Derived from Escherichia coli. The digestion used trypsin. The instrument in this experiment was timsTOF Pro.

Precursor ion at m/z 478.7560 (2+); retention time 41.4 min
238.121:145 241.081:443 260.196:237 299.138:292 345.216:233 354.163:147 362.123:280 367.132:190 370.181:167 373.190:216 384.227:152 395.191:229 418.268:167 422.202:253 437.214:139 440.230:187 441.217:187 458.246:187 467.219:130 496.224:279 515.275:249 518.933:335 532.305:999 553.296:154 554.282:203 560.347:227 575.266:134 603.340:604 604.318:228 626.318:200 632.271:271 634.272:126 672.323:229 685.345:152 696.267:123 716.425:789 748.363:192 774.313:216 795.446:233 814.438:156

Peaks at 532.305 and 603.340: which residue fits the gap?
It works out to 71.035, which fits alanine (A) (residue mass 71.037).

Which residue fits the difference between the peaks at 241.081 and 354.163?
Peak-to-peak difference 113.082; matches leucine or isoleucine (L/I), residue mass 113.084.

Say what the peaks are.
- 260.196: y2 +LK
- 418.268: y4 +GT
- 532.305: y5 +N
- 603.340: y6 +A
- 716.425: y7 +L
- 241.081: b2 +[-17.0265]-QE
- 354.163: b3 +L
- 515.275: y5-NH3

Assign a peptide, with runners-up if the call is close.
[-17.0265]-QELANGTLK
Estimated probability: 99%
Lower-ranked matches: none close

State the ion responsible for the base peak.
The peak at m/z 532.305 comes from y5, that is, the last 5 residues (NGTLK), charge 1+.